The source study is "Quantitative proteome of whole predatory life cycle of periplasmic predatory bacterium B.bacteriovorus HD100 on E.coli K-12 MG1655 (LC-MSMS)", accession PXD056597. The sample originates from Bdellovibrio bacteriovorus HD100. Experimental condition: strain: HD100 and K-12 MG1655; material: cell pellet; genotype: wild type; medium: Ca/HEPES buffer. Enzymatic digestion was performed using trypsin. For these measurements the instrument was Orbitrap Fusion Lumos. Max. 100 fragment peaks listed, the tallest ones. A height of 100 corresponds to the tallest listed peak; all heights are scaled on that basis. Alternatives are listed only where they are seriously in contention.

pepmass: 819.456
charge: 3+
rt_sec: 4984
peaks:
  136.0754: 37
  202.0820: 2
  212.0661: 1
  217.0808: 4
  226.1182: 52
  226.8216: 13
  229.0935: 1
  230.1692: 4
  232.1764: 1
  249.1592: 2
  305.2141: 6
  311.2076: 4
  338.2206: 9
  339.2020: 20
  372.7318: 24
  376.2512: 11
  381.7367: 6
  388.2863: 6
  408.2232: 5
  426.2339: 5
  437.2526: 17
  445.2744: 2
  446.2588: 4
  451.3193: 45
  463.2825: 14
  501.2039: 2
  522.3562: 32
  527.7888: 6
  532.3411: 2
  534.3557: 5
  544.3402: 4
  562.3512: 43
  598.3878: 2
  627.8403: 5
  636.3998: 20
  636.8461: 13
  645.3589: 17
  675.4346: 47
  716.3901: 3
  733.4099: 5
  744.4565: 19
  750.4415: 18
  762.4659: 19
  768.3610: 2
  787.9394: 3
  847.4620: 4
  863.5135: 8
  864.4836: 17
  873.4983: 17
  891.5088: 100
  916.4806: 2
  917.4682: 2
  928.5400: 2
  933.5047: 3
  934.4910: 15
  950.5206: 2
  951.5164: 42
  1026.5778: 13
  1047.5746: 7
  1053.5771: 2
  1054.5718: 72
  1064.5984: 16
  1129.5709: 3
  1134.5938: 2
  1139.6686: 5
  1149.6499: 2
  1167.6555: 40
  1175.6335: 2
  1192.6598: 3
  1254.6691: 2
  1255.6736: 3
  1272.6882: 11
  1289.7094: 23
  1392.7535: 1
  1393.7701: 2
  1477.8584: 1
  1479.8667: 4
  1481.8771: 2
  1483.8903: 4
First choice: [TMTpro]-ASVLSEYLPQISNNNAK[TMTpro]
Assignment confidence: 0.99
Explained intensity: 84%
Backbone bonds with an ion: 16 of 16
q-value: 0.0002
Protein: Bifunctional protein GlmU (glmU, Q6MHV9)
Species: Bdellovibrio bacteriovorus
Precursor neutral mass: 2455.346 Da
Peak labels: immonium Y at 136.08 | int. SN at 202.08 | int. SE at 217.08 | int. PQ at 226.12 | int. NN at 229.09 | intact tag at 305.21 | int. LPQ at 339.20 | b1 at 376.25 | int. PQIS at 426.23 | b2-H2O at 445.27 | y1 at 451.32 | b2 at 463.28 | y2 at 522.36 | a3 at 534.36 | b3-H2O at 544.34 | b3 at 562.35 | y3 at 636.40 | y9-NH3++ at 636.85 | y9++ at 645.36 | b4 at 675.43 | y4-NH3 at 733.41 | b5-H2O at 744.46 | y4 at 750.44 | b5 at 762.47 | y5-NH3 at 847.46 | a6 at 863.51 | y5 at 864.48 | b6-H2O at 873.50 | b6 at 891.51 | y6-H2O at 933.50 | y6-NH3 at 934.49 | y6 at 951.52 | a7 at 1026.58 | y7-NH3 at 1047.57 | b7 at 1054.57 | y7 at 1064.60 | a8 at 1139.67 | b8-H2O at 1149.65 | b8 at 1167.66 | y8-NH3 at 1175.63 | y8 at 1192.66 | y9-NH3 at 1272.69 | y9 at 1289.71